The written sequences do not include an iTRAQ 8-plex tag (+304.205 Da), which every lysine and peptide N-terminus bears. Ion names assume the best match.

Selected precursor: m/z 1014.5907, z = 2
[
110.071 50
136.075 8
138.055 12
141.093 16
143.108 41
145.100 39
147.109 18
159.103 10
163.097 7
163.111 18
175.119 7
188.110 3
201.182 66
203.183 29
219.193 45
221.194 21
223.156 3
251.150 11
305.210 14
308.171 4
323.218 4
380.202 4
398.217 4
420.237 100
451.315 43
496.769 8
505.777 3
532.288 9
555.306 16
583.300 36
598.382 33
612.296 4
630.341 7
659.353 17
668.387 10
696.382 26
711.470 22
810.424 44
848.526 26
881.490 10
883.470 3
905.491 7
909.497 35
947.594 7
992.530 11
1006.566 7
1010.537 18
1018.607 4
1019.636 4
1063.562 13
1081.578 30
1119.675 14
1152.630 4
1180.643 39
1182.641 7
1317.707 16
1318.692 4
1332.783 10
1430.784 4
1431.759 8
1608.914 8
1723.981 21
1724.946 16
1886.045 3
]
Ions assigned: 451.315 -> y1 +K | 598.382 -> y2 +F | 711.470 -> y3 +L | 848.526 -> y4 +H | 947.594 -> y5 +V | 1119.675 -> y7 +TA | 1332.783 -> y9 +NV | 1608.914 -> y11 +YL | 420.237 -> b1 +D | 583.300 -> b2 +Y | 696.382 -> b3 +L | 810.424 -> b4 +N | 909.497 -> b5 +V | 1010.537 -> b6 +T | 1081.578 -> b7 +A | 1180.643 -> b8 +V | 1317.707 -> b9 +H | 659.353 -> b9 2+ | 1430.784 -> b10 +L | 992.530 -> b6-H2O | 1063.562 -> b7-H2O | 555.306 -> a2 | 668.387 -> a3 | 223.156 -> int. HL-CO | 251.150 -> int. HL | 308.171 -> int. AVH | 398.217 -> int. HLF | 110.071 -> immonium H | 136.075 -> immonium Y | 305.210 -> intact tag
Candidate: DYLNVTAVHLFK
Estimated confidence: 99%
Could also be: none
PTMs: only the fixed ones; Elemental formula: C81[13C]14H150N22[15N]2O24; Theoretical neutral mass: 2027.1665 Da; Precursor error: +0.2 ppm; Bonds covered: 11 of 11; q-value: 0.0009; Measured neutral mass: 2027.167 Da

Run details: Experimental condition: organism: Mus musculus; strain: C57BL/6; material: circulating small extracellular vesicles from blood; extract: ultracentrifugation-purified small extracellular vesicles, tryptic peptides; diet: control diet and high fat diet samples mixed (iTRAQ). Digestion of the proteins employed trypsin. Instrument for these spectra: Q Exactive.